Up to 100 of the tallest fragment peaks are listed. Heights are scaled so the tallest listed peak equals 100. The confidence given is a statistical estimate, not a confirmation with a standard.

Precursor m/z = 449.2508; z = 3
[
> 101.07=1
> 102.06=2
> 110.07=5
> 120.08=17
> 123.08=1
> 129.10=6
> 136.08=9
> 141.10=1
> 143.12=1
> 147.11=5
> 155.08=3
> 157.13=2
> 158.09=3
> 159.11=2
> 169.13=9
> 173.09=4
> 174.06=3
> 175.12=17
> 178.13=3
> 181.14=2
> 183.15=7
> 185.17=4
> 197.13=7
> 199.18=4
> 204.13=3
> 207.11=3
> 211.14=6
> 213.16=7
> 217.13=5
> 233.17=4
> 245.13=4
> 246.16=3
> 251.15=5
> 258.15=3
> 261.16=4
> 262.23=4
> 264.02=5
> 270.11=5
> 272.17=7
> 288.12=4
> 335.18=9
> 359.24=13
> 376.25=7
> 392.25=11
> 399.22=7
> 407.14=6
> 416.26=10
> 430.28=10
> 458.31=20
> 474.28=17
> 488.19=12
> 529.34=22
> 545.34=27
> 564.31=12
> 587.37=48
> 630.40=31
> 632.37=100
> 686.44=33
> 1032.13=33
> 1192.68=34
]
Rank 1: AEASEILSSVLAR
Confidence: strong
Runners-up: AESAEILSSVLAR, very weak
These differ by one swap of neighbours.
Modified residues: none
Molecular formula: C57H100N16O21
Monoisotopic mass: 1344.7249 Da
Cleavages seen: 7 of 12
Protein match: Uncharacterized protein (BN1205_031280, V4Z6Z0)
Location: 2558-2570
Order not shown by the fragments: A1-E5
Peak assignments, taking the likeliest candidate: y1+ +R 175.12, y2+ +A 246.16, y3+ +L 359.24, y4+ +V 458.31, y5+ +S 545.34, y6+ +S 632.37, b5+ 488.19, y1-NH3+ 158.09, a2+ 173.09, EAS-H2O internal 270.11, EAS internal 288.12, imm(E) 102.06

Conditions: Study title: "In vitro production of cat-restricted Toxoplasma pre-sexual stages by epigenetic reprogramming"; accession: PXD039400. The study covers Homo sapiens and Toxoplasma gondii RH. The sample: strain: RH AP2XII-1 mAID / AP2XI-2 mAID; material: infected human foreskin fibroblast cells; genotype: AP2XII-1 and AP2XI-2 conditional double knockdown (auxin-inducible degron); treatment: indole-3-acetic acid (AP2 depletion); time: 48 h; medium: DMEM with 10% fetal bovine serum. The peptides result from digestion with trypsin. Spectrometer: Q Exactive HF.